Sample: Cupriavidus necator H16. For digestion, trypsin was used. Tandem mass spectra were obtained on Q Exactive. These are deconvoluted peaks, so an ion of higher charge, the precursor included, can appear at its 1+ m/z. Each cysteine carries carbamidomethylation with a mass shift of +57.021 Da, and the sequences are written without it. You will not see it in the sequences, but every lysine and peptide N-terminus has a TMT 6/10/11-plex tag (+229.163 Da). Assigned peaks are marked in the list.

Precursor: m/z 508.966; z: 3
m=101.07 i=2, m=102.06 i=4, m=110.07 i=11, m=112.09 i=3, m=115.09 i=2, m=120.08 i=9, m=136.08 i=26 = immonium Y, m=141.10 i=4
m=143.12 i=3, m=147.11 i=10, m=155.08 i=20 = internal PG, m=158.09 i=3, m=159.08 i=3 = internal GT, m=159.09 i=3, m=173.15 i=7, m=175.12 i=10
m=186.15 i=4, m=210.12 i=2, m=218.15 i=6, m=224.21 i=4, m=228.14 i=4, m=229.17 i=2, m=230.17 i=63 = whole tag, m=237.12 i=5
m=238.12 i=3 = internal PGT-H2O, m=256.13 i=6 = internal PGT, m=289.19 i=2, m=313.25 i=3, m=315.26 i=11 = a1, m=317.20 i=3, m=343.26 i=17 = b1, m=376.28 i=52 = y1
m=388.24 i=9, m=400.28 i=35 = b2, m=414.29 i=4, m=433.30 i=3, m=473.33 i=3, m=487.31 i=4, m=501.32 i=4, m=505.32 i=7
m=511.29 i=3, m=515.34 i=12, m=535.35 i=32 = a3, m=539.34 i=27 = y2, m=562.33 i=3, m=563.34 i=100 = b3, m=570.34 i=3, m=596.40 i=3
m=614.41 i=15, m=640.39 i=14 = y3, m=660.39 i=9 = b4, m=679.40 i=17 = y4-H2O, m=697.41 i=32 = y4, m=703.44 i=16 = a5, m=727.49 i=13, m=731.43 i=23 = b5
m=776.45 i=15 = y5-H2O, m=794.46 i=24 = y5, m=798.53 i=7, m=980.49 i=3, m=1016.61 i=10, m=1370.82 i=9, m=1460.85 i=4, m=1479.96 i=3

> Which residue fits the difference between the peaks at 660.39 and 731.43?
Spacing 71.04 -> alanine (A), residue mass 71.04.

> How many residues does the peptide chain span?
10 residues.

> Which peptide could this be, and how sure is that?
LGYPAPGTYK [0.99]

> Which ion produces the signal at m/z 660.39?
mz=660.39; ion=b4; description=the first 4 residues (LGYP), charge 1+